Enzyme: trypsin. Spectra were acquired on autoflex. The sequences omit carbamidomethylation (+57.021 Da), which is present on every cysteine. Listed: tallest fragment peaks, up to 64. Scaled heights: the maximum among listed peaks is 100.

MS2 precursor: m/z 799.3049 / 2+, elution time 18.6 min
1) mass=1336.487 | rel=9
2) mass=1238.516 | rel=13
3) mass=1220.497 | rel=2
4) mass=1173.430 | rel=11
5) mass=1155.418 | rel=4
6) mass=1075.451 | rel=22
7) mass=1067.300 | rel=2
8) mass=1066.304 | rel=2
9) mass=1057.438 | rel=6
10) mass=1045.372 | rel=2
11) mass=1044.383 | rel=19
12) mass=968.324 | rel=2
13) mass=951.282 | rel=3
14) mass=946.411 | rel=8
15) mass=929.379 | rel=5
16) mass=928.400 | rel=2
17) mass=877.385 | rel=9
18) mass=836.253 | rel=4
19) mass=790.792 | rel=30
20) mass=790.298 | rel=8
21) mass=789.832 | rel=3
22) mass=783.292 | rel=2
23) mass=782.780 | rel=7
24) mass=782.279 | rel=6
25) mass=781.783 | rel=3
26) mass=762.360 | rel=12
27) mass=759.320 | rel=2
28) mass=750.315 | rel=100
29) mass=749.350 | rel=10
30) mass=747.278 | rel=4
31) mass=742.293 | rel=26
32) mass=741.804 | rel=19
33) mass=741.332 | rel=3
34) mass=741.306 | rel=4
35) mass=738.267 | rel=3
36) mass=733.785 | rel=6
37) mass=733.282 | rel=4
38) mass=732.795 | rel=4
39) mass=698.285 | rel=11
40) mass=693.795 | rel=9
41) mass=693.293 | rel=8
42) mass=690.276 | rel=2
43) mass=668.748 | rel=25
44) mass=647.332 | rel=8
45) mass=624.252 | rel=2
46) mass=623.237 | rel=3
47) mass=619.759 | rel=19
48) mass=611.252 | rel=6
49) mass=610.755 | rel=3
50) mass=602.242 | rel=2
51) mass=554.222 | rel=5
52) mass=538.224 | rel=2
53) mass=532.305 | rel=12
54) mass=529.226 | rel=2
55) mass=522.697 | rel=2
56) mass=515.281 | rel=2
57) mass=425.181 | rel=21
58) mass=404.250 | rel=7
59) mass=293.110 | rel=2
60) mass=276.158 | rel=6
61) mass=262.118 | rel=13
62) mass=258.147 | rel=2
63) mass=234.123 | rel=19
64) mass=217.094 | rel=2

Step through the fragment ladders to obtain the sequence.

The neutral mass is 1596.595 Da for the 2+ precursor at m/z 799.3049.

The y series is read from the C-terminus and starts from water plus a proton (19.018):
y2 276.158: +257.140 = a gap (could be E + K, or R + T, in either order)
y3 404.250: +128.092 = K
y4 532.305: +128.055 = Q
y5 647.332: +115.027 = D
y6 762.360: +115.028 = D
y7 877.385: +115.025 = D
y8 1044.383: +166.998 = S(+79.97)
y9 1173.430: +129.047 = E
y10 1336.487: +163.057 = Y
From the last y ion up to MH+: 261.12 = a gap (could be F + N, in either order)

For the b series, read from the N-terminus and start from a proton (1.007):
b2 262.118: +261.111 = a gap (could be F + N, in either order)
b3 425.181: +163.063 = Y
b4 554.222: +129.041 = E
b? 836.253: +282.031 = a gap of unknown composition
b? 951.282: +115.029 = D
b? 1066.304: +115.022 = D

Reading, N- to C-terminus: <261.111>YES[+79.9663]DDDQK<257.140> (unresolved stretches are given as masses).

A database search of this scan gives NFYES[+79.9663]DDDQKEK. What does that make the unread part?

NF weighs 261.111, for the gap of 261.111.
EK weighs 257.138, for the gap of 257.140.
Its calculated mass is 1596.598 Da, and the precursor gives 1596.595.

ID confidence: firm, 99%
Marked peaks: a2 at 234.12, y2-H2O at 258.15, b2 at 262.12, y2 at 276.16, internal YE at 293.11, y3 at 404.25, b3 at 425.18, y4-NH3 at 515.28, y8++ at 522.70, y4 at 532.31, y9-H3PO4++ at 538.22, b4 at 554.22, y10-H3PO4++ at 619.76, b5-H3PO4 at 623.24, y5 at 647.33, y10++ at 668.75, y11-H3PO4++ at 693.29, y11-H3PO4++ isotope at 693.80, y11-H2O++ at 733.28, y11-H2O++ isotope at 733.79, b6-H3PO4 at 738.27, prec-H3PO4++ at 750.32, y6 at 762.36, prec-H2O++ at 790.30, prec-NH3++ at 790.79, b6 at 836.25, y7 at 877.39, y8-H3PO4 at 946.41, b7 at 951.28, b8-H3PO4 at 968.32, y8 at 1044.38, b8 at 1066.30, y9-H3PO4 at 1075.45, y9-H2O at 1155.42, y9 at 1173.43, y10-H3PO4 at 1238.52, y10 at 1336.49